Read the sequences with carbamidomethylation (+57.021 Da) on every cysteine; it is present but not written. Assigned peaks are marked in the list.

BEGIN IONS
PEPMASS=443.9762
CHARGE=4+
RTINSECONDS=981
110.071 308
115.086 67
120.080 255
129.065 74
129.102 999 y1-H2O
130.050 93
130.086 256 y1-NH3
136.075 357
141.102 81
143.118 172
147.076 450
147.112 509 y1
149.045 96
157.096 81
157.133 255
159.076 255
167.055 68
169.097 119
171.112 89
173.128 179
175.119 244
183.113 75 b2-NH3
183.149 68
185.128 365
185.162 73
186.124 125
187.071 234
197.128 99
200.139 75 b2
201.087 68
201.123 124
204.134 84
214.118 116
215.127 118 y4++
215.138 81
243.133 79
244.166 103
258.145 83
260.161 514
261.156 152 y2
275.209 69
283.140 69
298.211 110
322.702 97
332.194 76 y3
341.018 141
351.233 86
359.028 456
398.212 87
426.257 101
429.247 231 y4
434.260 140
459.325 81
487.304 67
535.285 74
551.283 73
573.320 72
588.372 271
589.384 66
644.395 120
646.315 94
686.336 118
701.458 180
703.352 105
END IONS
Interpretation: KAEKIDMEAAGEAPANK (prob. 0.90)
PTMs: none
Molecular formula: C74H125N21O27S
Precursor neutral mass: 1771.876 Da
Order not fixed by the main ion series: K1-A2, E3-A13

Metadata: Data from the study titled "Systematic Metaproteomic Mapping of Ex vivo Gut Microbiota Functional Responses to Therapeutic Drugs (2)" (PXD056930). Recorded for this sample: organism: human gut metagenome; material: feces (ex vivo cultured gut microbiota). Cleavage enzyme: trypsin. Instrument and fragmentation method: Orbitrap Exploris 480, HCD.